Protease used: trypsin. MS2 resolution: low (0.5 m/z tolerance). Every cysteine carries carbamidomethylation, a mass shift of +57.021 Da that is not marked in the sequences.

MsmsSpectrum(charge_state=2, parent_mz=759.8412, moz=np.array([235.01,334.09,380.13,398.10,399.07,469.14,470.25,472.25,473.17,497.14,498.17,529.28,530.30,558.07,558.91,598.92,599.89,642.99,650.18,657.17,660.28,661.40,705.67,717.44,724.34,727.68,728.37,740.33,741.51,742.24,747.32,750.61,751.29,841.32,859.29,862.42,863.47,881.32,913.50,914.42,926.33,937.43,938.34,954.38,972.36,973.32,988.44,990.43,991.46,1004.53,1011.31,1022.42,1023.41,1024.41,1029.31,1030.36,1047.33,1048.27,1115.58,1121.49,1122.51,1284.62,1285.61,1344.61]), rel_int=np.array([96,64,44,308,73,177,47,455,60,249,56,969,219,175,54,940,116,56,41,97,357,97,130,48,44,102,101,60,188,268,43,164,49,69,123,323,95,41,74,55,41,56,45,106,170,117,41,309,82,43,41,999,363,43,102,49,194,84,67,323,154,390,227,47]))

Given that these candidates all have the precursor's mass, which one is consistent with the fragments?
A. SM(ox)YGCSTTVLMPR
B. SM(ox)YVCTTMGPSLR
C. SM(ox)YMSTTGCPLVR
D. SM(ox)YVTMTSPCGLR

(B)
b and y ions matched in the spectrum: 6 for A, 16 for B, 9 for C and 8 for D.

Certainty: 99%
Annotated peaks:
b2: 235.01
b3-H2O: 380.13
b3: 398.10
b3 13C: 399.07
a4: 469.14
y4: 472.25
y4 13C: 473.17
b4: 497.14
b4 13C: 498.17
y5: 529.28
y5 13C: 530.30
y11(2+): 642.99
b5: 657.17
y6: 660.28
y6 13C: 661.40
b6-H2O: 740.33
parent-H2O(2+): 750.61
b7-H2O: 841.32
b7: 859.29
y8: 862.42
y8 13C: 863.47
b8-H2O: 972.36
b8-H2O 13C: 973.32
b8: 990.43
b8 13C: 991.46
y9-H2O: 1004.53
y9: 1022.42
y9 13C: 1023.41
b9-H2O: 1029.31
b9: 1047.33
b9 13C: 1048.27
y10: 1121.49
y10 13C: 1122.51
y11: 1284.62
y11 13C: 1285.61
b12: 1344.61